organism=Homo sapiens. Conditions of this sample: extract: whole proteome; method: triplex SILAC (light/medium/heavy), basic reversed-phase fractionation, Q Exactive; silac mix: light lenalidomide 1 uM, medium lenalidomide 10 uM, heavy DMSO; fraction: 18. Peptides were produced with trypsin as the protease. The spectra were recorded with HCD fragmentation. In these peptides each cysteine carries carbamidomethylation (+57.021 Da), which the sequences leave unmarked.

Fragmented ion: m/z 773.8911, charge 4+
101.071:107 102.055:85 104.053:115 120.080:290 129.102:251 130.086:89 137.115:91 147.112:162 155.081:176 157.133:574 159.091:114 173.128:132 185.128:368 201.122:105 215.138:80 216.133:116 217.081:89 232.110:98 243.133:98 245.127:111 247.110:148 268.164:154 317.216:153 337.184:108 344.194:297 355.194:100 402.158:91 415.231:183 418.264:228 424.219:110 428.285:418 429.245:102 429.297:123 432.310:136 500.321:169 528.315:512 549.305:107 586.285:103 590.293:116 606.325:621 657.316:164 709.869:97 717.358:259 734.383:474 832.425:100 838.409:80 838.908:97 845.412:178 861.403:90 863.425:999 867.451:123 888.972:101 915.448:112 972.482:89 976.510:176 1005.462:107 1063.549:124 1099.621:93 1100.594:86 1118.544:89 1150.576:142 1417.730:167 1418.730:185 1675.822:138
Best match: AITDGQAGFGNDTLSKVPGISSIEQGMTGLK
Estimated probability: 0.99
Mass error: -4.6 ppm
Matched intensity: 70%
Backbone bonds with an ion: 16 of 30
Peak identities: 101.071: immonium Q, 102.055: immonium E, 104.053: immonium M, 120.080: immonium F, 129.102: y1-H2O, 130.086: y1-NH3, 147.112: y1, 155.081: internal-PG, 157.133: a2, 185.128: b2, 201.122: y4-NH3(2+), 215.138: internal-IT, 216.133: internal-SK, 217.081: internal-TD, 243.133: internal-IE, 268.164: b3-H2O, 317.216: y3, 355.194: internal-PGIS, 402.158: internal-TDGQ, 418.264: y4, 428.285: internal-LSKV, 549.305: y5, 586.285: b6, 606.325: y6, 657.316: b7, 717.358: y7-NH3, 734.383: y7, 838.409: b17(2+), 838.908: b17(2+) isotope, 845.412: y8-H2O, 861.403: b9, 863.425: y8, 915.448: b19(2+), 976.510: y9, 1063.549: y10, 1150.576: y11, 1417.730: y14, 1418.730: y14 isotope, 1675.822: b17